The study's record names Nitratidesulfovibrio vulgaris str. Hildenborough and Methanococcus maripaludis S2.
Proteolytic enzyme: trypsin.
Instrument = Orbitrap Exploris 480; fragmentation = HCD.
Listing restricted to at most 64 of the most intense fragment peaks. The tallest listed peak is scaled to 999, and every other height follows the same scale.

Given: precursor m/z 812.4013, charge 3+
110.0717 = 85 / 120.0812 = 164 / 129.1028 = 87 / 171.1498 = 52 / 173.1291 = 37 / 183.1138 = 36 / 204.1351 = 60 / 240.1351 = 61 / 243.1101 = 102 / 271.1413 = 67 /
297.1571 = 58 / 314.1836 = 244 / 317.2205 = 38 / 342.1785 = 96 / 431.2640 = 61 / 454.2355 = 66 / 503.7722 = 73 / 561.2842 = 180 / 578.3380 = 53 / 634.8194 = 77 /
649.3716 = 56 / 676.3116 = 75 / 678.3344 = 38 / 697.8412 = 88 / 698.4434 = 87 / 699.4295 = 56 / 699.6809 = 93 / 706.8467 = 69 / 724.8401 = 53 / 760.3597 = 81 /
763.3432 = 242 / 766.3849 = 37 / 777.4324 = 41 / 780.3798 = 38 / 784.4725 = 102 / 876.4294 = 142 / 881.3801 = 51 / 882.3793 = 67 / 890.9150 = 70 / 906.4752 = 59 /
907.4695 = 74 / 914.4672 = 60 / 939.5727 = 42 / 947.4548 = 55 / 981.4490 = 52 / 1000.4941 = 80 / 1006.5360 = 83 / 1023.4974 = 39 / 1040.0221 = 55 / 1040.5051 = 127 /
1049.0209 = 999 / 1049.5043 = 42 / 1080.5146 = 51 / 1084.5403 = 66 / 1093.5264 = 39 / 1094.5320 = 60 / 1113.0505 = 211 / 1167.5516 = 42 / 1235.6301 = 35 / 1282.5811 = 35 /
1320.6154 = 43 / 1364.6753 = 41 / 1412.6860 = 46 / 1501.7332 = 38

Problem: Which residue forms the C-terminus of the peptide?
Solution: Residue: arginine (R).

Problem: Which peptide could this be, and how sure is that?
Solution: LHERLEEVFDSGFLSDGPMTR, 99%

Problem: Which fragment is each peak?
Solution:
| m/z | ion |
|---|---|
| 110.0717 | immonium H |
| 120.0812 | immonium F |
| 454.2355 | b7(2+) |
| 503.7722 | b8(2+) |
| 561.2842 | y5 |
| 634.8194 | b10(2+) |
| 676.3116 | y6 |
| 678.3344 | b11(2+) |
| 697.8412 | b12-H2O(2+) |
| 706.8467 | b12(2+) |
| 763.3432 | y7 |
| 780.3798 | b13(2+) |
| 876.4294 | y8 |
| 907.4695 | b7 |
| 1006.5360 | b8 |
| 1023.4974 | y9 |
| 1080.5146 | y10 |
| 1167.5516 | y11 |
| 1282.5811 | y12 |
| 1412.6860 | b12 |

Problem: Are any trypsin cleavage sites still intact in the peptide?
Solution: 1 missed: after R4.